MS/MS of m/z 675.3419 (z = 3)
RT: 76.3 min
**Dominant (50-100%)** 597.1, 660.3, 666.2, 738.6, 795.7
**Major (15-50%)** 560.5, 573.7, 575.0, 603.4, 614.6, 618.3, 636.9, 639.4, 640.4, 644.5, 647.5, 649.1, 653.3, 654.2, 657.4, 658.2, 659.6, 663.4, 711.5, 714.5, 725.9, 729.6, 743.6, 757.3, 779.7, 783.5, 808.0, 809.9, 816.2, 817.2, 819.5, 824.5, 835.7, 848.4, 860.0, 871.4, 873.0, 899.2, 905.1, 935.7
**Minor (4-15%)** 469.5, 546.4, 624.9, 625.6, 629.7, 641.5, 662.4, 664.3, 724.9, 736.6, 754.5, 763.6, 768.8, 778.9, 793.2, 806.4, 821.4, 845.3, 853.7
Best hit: unidentified
Precursor neutral mass: 2023.004 Da

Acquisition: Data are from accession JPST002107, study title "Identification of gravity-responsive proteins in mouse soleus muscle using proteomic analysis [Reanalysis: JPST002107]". Organism of origin: Mus musculus. The enzyme used for digestion was trypsin. The mass spectrometer used was LTQ Orbitrap Elite, with CID as the fragmentation method. Low-resolution MS/MS; allow 0.5 m/z on fragment masses.